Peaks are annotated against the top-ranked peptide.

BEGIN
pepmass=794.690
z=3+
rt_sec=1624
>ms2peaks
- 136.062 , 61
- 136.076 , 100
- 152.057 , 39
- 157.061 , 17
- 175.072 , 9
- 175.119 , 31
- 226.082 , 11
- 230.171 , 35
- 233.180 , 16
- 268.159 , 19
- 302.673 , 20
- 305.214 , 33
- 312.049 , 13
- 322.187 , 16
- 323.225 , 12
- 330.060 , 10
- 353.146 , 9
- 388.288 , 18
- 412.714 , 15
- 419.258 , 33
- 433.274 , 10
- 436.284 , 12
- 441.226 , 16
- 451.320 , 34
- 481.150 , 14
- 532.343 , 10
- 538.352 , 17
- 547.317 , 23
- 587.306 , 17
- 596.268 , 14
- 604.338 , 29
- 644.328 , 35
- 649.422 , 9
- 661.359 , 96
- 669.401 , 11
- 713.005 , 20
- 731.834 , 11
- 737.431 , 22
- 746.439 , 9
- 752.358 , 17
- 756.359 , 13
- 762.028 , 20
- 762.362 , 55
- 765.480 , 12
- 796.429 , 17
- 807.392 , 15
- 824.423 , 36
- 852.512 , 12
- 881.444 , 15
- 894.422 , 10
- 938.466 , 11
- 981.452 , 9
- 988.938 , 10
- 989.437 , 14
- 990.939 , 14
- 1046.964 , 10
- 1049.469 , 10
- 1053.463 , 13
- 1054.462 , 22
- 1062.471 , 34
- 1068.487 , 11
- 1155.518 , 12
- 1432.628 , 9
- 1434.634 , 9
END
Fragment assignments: 136.076 (Imm-Y) | 268.159 (y(4)++) | 302.673 (y(5)-H3PO4++) | 305.214 (intact tag) | 322.187 (y(2)) | 412.714 (y(7)-H3PO4++) | 419.258 (b(1)) | 547.317 (b(2)) | 587.306 (b(3)-NH3) | 604.338 (b(3)) | 644.328 (b(4)-NH3) | 661.359 (b(4)) | 762.028 (parent-H3PO4+++) | 796.429 (a(5)) | 807.392 (b(5)-NH3) | 824.423 (b(5)) | 881.444 (b(6)) | 938.466 (b(7))
Interpretation: [TMTpro]-NQGGYGGSSSSSSYGS[Phospho]GRRF 0.30; else [TMTpro]-NQGGYGGSSSSSS[Phospho]YGSGRRF 0.10; else [TMTpro]-NQGGYGGSSSSS[Phospho]SYGSGRRF 0.10; else [TMTpro]-NQGGYGGSSSS[Phospho]SSYGSGRRF 0.10
The fragments leave the site open.
Neutral mass: 2381.048 Da

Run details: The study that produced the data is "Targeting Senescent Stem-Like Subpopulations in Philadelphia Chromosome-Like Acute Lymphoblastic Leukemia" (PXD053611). The sample was sourced from Mus musculus. Sample conditions: run type: fraction series; material: leukemia cells from xenograft; health: CRLF2-rearranged Ph-like B-cell acute lymphoblastic leukemia; treatment: ruxolitinib in vivo; extract: TiO2 phosphopeptide enrichment; mixed channels: ruxolitinib 0, 3, 7, 28, 56 days in two xenograft models; fraction: 10. Proteins were subjected to digestion with trypsin. MS2 spectra: HCD, acquired on Q Exactive HF.